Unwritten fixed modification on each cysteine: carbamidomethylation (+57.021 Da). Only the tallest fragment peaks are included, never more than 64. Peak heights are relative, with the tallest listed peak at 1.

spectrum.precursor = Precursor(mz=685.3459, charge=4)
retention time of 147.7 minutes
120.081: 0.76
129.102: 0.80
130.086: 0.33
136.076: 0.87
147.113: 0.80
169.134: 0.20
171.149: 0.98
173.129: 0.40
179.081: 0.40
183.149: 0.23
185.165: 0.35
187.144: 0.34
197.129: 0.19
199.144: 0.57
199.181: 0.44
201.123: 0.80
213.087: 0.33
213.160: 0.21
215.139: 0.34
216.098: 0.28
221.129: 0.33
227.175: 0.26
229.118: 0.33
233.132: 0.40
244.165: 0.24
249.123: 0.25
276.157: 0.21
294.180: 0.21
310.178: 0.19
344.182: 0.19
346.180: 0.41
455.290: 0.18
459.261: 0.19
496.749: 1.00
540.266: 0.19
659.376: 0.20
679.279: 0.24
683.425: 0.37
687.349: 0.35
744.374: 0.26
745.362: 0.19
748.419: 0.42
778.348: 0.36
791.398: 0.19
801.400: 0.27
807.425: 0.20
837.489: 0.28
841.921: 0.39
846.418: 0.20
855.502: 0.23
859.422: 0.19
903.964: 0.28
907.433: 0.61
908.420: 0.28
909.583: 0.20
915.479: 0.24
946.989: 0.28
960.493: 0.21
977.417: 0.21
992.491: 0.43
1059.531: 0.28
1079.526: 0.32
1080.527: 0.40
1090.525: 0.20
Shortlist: {"VVM(+15.99)ITGDNPLTACHVAQELHFIEK": "90%"}
Modified residues: oxidation on M3
Formula: C120H192N32O37S2
Precursor mass error: -0.8 ppm
Bond coverage: 8 of 23
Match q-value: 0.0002
Protein: Endoplasmic reticulum transmembrane helix translocase (ATP13A1, Q9HD20)
Observed mass: 2737.354 Da
Order not shown by the fragments: T5-N8, P9-L10, A12-I22
Ions assigned: imm F at 120.08, y1-H2O at 129.10, y1-NH3 at 130.09, y1 at 147.11, a2 at 171.15, b2 at 199.14, y2 at 276.16, b3 at 346.18, b4 at 459.26, y13++ at 791.40, y14++ at 841.92, y16++ at 946.99

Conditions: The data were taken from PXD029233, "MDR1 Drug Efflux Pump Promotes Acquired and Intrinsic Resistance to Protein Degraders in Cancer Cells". The sample derives from Homo sapiens. Recorded for this sample: strain: SUM159; material: cancer cells; resistance: MZ1-resistant; extract: total proteome. Protease used: trypsin. Which fragmentation method? HCD.